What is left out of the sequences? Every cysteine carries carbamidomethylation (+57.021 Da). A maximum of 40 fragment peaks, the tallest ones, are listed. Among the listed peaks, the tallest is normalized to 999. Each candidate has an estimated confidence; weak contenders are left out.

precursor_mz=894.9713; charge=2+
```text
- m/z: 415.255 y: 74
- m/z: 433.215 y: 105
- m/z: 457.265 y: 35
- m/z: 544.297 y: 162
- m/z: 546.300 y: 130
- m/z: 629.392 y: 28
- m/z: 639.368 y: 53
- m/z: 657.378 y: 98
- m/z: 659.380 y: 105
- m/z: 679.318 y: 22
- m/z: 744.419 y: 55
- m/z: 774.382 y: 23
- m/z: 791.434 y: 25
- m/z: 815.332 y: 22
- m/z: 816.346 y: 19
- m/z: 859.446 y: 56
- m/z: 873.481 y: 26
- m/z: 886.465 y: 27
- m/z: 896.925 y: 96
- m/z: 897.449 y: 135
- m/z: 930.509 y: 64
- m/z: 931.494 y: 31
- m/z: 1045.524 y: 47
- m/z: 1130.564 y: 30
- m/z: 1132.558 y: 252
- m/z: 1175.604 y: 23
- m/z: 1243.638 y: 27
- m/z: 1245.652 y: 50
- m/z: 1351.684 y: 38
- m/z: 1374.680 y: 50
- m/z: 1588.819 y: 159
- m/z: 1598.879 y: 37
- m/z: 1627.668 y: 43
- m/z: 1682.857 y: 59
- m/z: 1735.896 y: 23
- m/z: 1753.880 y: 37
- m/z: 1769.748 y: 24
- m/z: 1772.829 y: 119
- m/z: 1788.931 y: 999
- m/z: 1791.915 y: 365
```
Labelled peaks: 433.215 = y4; 546.300 = y5; 659.380 = y6; 873.481 = y8; 930.509 = y9; 1045.524 = y10; 1132.558 = y11; 1245.652 = y12; 1374.680 = y13; 1588.819 = y14; 415.255 = b3; 544.297 = b4; 657.378 = b5; 744.419 = b6; 859.446 = b7; 1130.564 = b10; 1243.638 = b11; 639.368 = b5-H2O; 886.465 = parent-NH3^2; 1788.931 = parent; 457.265 = internal LK(+86.04)E
Proposed peptide: SLK(+86.04)EISDGDVIISGNR
How sure: highly likely, 90%
Molecular formula: C75H129N21O29; Precursor error: +0.9 ppm; Matched intensity: 69%; Cleavages seen: 10 of 15; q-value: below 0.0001; Protein match: Epidermal growth factor receptor (Egfr, Q01279); Protein positions: 452-467; Observed mass: 1787.928 Da; Order not shown by the fragments: S1-L2, D9-V10, S13-R16

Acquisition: Species: Mus musculus. Conditions of this sample: material: kidney. Protein digestion was performed with trypsin. MS used: timsTOF Pro. Fragments with a clear isotope pattern were recalculated as singly charged ions.